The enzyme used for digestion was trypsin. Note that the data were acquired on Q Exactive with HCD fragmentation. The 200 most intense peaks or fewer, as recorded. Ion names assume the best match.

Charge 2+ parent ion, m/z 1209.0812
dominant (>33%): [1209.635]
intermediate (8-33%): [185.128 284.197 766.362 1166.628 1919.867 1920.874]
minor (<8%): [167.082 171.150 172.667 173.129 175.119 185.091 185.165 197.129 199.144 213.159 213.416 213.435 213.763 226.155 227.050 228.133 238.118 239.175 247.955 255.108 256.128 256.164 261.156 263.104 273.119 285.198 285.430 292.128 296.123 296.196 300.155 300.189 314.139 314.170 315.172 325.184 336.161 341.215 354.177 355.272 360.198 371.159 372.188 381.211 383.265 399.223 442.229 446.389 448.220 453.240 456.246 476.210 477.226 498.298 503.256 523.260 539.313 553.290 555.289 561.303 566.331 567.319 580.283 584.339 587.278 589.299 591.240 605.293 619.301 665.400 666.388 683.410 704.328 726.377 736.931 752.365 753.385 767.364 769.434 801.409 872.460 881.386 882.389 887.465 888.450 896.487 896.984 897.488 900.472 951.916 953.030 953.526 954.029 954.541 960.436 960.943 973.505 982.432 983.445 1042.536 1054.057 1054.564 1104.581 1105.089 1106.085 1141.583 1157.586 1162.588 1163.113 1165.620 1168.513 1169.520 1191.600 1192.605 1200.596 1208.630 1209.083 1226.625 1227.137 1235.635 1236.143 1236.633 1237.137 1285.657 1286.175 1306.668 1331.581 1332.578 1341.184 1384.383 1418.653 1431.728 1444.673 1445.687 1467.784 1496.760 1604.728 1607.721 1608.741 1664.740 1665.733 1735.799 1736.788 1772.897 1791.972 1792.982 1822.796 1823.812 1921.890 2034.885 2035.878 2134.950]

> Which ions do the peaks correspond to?
175.119 (y1 +R), 360.198 (y3 +NA), 523.260 (y4 +Y), 580.283 (y5 +G), 766.362 (y6 +W), 881.386 (y7 +D), 982.432 (y8 +T), 1168.513 (y9 +W), 1331.581 (y10 +Y), 1444.673 (y11 +L), 1607.721 (y12 +Y), 1664.740 (y13 +G), 1735.799 (y14 +A), 1822.796 (y15 +S), 1919.867 (y16 +P), 960.436 (y16++), 2034.885 (y17 +D), 185.128 (b2 +AI), 284.197 (b3 +V), 383.265 (b4 +V), 498.298 (b5 +D), 973.505 (b10), 951.916 (y16-NH3++), 355.272 (a4), 1209.083 (prec++), 167.082 (int(PS-H2O)), 171.150 (int(VV-CO)), 185.091 (int(PS)), 185.165 (int(IV-CO)), 199.144 (int(VV)), 213.159 (int(IV)), 238.118 (int(PSA-H2O)), 256.128 (int(PSA)), 292.128 (int(AGY)), 314.170 (int(VVD)), 476.210 (int(PSAGY)), 589.299 (int(PSAGYL)), 285.198 (b3 isotope), 315.172 (int(VVD) isotope), 767.364 (y6 isotope), 882.389 (y7 isotope), 960.943 (y16++ isotope), 1169.520 (y9 isotope), 1332.578 (y10 isotope), 1445.687 (y11 isotope), 1665.733 (y13 isotope), 1736.788 (y14 isotope), 1823.812 (y15 isotope), 1920.874 (y16 isotope), 1921.890 (y16 2nd isotope), 2035.878 (y17 isotope)

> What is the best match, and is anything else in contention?
AIVVDPSAGYLYWTDWGYNAR (0.99)

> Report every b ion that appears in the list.
b2, b3, b4, b5 and b10.

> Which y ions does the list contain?
y1, y3, y4, y5, y6, y7, y8, y9, y10, y11, y12, y13, y14, y15, y16 and y17.

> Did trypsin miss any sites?
Count: 0.